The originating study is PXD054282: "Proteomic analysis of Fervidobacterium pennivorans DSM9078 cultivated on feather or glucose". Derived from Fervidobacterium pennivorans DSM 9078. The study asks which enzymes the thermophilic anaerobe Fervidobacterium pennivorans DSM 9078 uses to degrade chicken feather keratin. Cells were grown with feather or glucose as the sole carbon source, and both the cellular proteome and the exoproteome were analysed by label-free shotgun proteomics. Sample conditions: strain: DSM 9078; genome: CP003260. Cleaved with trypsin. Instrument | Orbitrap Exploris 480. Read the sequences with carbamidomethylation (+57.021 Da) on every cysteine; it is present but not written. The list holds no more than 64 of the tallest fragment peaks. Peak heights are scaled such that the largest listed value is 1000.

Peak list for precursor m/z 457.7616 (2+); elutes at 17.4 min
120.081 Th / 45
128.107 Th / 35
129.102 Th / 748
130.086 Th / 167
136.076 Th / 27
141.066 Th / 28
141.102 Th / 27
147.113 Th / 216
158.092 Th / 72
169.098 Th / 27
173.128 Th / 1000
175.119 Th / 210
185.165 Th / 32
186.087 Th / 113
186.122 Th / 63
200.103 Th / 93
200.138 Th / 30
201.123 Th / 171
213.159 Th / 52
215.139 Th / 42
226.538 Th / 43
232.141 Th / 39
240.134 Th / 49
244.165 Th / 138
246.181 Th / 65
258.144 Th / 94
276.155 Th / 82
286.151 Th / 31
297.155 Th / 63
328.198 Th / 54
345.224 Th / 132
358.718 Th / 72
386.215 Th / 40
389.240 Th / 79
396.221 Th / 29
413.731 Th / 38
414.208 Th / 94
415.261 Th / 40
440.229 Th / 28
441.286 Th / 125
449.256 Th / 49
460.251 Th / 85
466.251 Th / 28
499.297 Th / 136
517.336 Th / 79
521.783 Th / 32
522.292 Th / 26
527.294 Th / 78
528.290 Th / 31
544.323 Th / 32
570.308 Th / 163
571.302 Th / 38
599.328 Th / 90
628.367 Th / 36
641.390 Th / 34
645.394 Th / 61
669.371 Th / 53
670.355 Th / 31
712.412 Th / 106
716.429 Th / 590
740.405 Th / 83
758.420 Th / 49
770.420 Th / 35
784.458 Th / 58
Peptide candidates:
#1 ANIRDVAR: very strong, 99%
Molecular formula: C37H67N15O12 | Calculated monoisotopic mass: 913.5094 Da | Intensity explained: 16% | Cleavages seen: 5 of 7 | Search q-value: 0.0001 | Source protein: Transcriptional regulator (Ferpe_0437, H9UAN4) | Neutral mass: 913.509 Da
Peak annotations:
- a2, 158.092
- y1, 175.119
- b2, 186.087
- y3-NH3, 328.198
- y3, 345.224
- y7-NH3²⁺, 413.731
- y4, 460.251
- y5-NH3, 599.328
- b6, 669.371
- y6-NH3, 712.412
- b7, 740.405